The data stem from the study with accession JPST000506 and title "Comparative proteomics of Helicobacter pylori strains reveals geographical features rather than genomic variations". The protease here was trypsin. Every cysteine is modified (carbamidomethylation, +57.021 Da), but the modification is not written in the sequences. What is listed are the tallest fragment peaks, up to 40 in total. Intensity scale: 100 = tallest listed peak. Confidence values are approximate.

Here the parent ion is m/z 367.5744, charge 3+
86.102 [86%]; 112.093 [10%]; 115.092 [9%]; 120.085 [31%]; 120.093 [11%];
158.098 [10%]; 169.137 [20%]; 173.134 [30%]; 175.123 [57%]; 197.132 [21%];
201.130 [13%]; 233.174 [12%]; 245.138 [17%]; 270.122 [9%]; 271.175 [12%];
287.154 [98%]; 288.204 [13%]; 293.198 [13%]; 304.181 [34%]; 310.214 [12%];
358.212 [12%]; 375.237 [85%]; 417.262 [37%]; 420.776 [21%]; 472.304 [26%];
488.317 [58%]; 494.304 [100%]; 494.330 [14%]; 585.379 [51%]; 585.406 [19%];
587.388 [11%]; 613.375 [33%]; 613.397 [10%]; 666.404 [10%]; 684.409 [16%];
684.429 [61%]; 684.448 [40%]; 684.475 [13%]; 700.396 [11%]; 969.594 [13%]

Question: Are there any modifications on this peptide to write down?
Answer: No modification to report.

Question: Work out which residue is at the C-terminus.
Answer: R (arginine).

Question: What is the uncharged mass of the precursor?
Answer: That works out to 1099.701 Da: (m/z − 1.00728) × 3.

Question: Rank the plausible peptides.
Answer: LFRPVLSLR (confidence 0.99)

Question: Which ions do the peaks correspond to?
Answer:
- y1-NH3, 158.098
- internal-PV-CO, 169.137
- y1, 175.123
- internal-PV, 197.132
- y2-NH3, 271.175
- y2, 288.204
- internal-FR, 304.181
- internal-PVL, 310.214
- y3-NH3, 358.212
- y3, 375.237
- b3, 417.262
- y7^2, 420.776
- y4, 488.317
- y8^2, 494.304
- y5, 587.388
- b5, 613.375
- y6, 684.448
- y8-H2O, 969.594

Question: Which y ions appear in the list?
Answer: y1, y2, y3, y4, y5, y6, y7 and y8.

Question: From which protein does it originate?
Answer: Acyl-[acyl-carrier-protein]--UDP-N-acetylglucosamine O-acyltransferase (lpxA, A0A1A9H3Y3, Helicobacter pylori), residues 217 to 225.